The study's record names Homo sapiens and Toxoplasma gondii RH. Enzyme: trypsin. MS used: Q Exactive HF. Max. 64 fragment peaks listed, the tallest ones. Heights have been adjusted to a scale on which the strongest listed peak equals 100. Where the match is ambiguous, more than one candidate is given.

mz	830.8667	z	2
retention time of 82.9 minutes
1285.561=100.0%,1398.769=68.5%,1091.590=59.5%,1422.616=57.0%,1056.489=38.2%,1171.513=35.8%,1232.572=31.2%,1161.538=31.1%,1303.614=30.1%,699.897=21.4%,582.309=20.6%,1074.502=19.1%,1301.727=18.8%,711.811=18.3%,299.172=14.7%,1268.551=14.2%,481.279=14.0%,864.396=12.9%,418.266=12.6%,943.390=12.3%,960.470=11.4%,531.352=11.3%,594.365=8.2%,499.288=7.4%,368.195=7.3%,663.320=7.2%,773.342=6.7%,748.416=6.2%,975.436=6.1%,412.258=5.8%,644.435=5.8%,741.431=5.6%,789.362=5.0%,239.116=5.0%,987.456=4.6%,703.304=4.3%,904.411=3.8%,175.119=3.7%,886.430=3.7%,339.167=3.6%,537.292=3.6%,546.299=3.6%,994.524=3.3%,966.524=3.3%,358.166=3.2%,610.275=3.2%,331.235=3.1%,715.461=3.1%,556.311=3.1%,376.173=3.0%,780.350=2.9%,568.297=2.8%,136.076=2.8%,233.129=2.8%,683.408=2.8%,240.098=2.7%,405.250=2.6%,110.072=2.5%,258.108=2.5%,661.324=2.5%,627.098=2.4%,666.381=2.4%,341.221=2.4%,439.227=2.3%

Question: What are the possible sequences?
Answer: THHNDLDMDLYMR (0.99)

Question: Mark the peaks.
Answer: Imm-H (110.07), Imm-Y (136.08), y1 (175.12), b2 (239.12), b3-H2O (358.17), b3 (376.17), y4 (582.31), y11-NH3²⁺ (703.30), y11²⁺ (711.81), y12²⁺ (780.35), y8 (1056.49), y9 (1171.51), y10 (1285.56), y11 (1422.62)
Probable co-eluting peptide: YPPPLPGPGQVSAGPPK (2+), giving y3 (341.22), y6 (556.31), y12 (1091.59), y14 (1301.73), y15 (1398.77)